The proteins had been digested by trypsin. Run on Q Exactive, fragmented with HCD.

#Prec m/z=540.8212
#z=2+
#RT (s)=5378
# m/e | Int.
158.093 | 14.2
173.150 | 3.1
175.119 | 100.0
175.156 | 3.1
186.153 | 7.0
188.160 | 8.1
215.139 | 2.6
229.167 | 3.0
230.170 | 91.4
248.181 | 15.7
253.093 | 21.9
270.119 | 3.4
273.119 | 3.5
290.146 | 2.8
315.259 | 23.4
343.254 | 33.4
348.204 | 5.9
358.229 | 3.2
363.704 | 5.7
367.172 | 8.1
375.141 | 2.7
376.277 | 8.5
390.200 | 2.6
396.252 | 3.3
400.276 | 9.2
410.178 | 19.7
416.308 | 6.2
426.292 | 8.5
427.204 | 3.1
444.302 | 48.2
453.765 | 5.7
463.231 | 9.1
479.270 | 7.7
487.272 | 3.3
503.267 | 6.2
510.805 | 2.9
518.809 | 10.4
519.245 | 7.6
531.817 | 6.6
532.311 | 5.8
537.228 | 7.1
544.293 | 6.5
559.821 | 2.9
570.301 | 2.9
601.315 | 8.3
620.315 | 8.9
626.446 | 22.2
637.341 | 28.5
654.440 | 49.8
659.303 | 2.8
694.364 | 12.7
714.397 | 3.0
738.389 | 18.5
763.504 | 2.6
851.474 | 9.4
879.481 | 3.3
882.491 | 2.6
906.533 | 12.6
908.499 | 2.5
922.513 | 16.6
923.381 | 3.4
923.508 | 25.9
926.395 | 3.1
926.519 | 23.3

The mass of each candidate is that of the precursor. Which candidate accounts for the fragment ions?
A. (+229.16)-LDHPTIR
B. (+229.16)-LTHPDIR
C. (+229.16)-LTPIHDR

The answer is C. Tally of matched b and y ions: 5 for A, 7 for B and 11 for C.

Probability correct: 0.90
Fragment matches: 158.093 y1-NH3, 175.119 y1, 230.170 intact tag, 253.093 internal HD, 273.119 y2-NH3, 290.146 y2, 315.259 a1, 343.254 b1, 348.204 internal PIH, 396.252 b5++, 410.178 y3-NH3, 416.308 a2, 426.292 b2-H2O, 427.204 y3, 444.302 b2, 453.765 b6++, 463.231 internal PIHD, 531.817 precursor-H2O++, 532.311 precursor-NH3++, 620.315 y5-NH3, 626.446 a4, 637.341 y5, 654.440 b4, 738.389 y6, 906.533 b6